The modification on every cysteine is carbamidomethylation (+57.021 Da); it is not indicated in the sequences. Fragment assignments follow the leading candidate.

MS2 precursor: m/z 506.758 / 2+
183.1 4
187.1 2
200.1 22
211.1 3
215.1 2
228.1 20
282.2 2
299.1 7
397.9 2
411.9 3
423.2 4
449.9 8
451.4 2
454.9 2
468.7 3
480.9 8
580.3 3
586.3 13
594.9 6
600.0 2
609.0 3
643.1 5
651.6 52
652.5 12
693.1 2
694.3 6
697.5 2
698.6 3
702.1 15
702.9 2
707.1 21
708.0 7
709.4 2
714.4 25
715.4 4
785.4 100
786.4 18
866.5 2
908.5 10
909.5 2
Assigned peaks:
y3 +FEK: 423.2
y4 +Y: 586.3
y5 +Q: 714.4
y6 +A: 785.4
y7^2+ +L: 449.9
b2 +NL: 228.1
b3 +A: 299.1
b7: 866.5
b2-NH3: 211.1
b3-NH3: 282.2
a2: 200.1
a6: 709.4
y5 13C: 715.4
y6 13C: 786.4
Best candidate: NLAQYFEK, probability 0.99
Mods: none
Intensity explained: 56%
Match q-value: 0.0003
Neutral mass: 1011.501 Da
Order taken from the database: F6-E7

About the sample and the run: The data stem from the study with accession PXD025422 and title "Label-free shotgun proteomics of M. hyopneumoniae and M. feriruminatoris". Organisms in this study: Mesomycoplasma hyopneumoniae 232 and Mycoplasma feriruminatoris. Sample details: strain: 232; material: cells; medium: Hayflick medium without glucose with 0.5% sodium pyruvate; time: 48 h growth. Enzyme used for proteolysis: trypsin. The instrument was LTQ Orbitrap Velos, and the fragmentation method was CID. Fragments were measured at unit resolution, so match them within 0.5 m/z.